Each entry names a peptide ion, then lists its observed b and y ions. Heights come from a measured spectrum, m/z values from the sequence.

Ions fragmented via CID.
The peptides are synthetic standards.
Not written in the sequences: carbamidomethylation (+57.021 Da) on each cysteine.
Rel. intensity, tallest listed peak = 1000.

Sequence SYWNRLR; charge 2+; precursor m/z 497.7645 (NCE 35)
820.410; 1000 <b6> | 707.326; 909 <b5> | 175.119; 818 <y1> | 372.717; 758 <y5^2+>
288.203; 424 <y2> | 744.426; 333 <y5> | 251.103; 303 <b2> | 454.248; 303 <y6^2+>
558.347; 212 <y4> | 437.182; 182 <b3> | 444.304; 151 <y3> | 279.677; 91 <y4^2+>
551.225; 30 <b4>

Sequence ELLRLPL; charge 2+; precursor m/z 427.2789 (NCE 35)
229.155; 1000 <y2> | 342.239; 441 <y3> | 498.340; 215 <y4> | 611.424; 118 <y5>
625.403; 65 <b5> | 243.134; 54 <b2> | 361.732; 32 <b6^2+> | 306.216; 21 <y5^2+>
356.218; 21 <b3> | 362.758; 21 <y6^2+> | 512.319; 21 <b4>

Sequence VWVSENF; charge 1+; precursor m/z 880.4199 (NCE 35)
715.341; 1000 <b6> | 601.298; 540 <b5> | 595.272; 480 <y5> | 496.204; 420 <y4>
385.223; 180 <b3> | 286.155; 150 <b2> | 472.255; 110 <b4> | 280.129; 90 <y2>
781.352; 80 <y6> | 409.172; 30 <y3>

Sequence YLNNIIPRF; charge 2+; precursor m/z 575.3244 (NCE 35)
492.785; 1000 <b8^2+> | 493.793; 260 <y8^2+> | 419.240; 200 <y3> | 532.324; 190 <y4>
984.562; 160 <b8> | 618.325; 70 <b5> | 731.409; 60 <b6> | 873.494; 50 <y7>
645.408; 40 <y5> | 759.451; 30 <y6> | 166.086; 20 <y1> | 277.155; 20 <b2>
391.198; 20 <b3> | 437.251; 20 <y7^2+> | 505.241; 20 <b4>

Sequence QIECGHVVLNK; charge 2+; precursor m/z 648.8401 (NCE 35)
374.240; 1000 <y3> | 588.245; 857 <b5> | 1055.530; 857 <y9> | 473.308; 714 <y4>
261.156; 428 <y2> | 463.747; 428 <y8^2+> | 926.488; 428 <y8> | 1036.524; 428 <b9>
528.269; 286 <y9^2+> | 572.377; 286 <y5> | 575.787; 286 <b10^2+> | 766.457; 286 <y7>
824.372; 286 <b7> | 923.440; 286 <b8> | 371.193; 143 <b3> | 462.224; 143 <b8^2+>
518.766; 143 <b9^2+> | 531.223; 143 <b4> | 709.436; 143 <y6> | 725.304; 143 <b6>
1150.567; 143 <b10>

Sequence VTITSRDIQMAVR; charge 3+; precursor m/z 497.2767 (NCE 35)
645.353; 1000 <y11^2+> | 588.811; 380 <y10^2+> | 695.877; 160 <y12^2+> | 538.287; 120 <y9^2+>
201.123; 90 <b2> | 476.265; 80 <y4> | 604.324; 70 <y5> | 173.116; 40 <y3^2+>
443.753; 40 <b8^2+> | 345.224; 30 <y3> | 507.783; 30 <b9^2+> | 415.255; 20 <b4>
717.408; 20 <y6> | 773.415; 20 <b7> | 274.187; 10 <y2> | 302.665; 10 <y5^2+>
387.211; 10 <b7^2+> | 573.303; 10 <b10^2+> | 886.499; 10 <b8>